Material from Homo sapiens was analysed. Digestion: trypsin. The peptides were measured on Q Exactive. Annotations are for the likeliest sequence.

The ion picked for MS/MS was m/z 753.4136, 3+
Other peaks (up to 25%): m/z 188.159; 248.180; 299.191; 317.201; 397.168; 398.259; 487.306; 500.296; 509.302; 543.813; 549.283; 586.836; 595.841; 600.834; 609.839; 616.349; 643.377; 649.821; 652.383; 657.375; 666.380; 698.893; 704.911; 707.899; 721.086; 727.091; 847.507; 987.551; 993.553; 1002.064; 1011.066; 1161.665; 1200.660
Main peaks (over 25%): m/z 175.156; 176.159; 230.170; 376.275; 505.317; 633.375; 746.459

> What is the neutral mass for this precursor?
M = (m/z − 1.00728) × 3 = 2257.219 Da.

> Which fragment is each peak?
230.170 [cleaved tag] | 376.275 [y1+] | 397.168 [b1+] | 398.259 [b2-H3PO4+] | 487.306 [y2-H2O+] | 500.296 [b5-H3PO4++] | 505.317 [y2+] | 543.813 [b6-H3PO4++] | 549.283 [b5++] | 600.834 [b7-H3PO4++] | 616.349 [y3-NH3+] | 633.375 [y3+] | 649.821 [b7++] | 657.375 [b8-H3PO4++] | 707.899 [b9-H3PO4++] | 746.459 [y4+] | 847.507 [y5+] | 1161.665 [y8+] | 1200.660 [b7-H3PO4+]

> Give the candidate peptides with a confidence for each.
[TMT6plex]-S[Phospho]VK[TMT6plex]EDSNLTLQEK[TMT6plex]
Match probability: 99%
Close rivals: n/a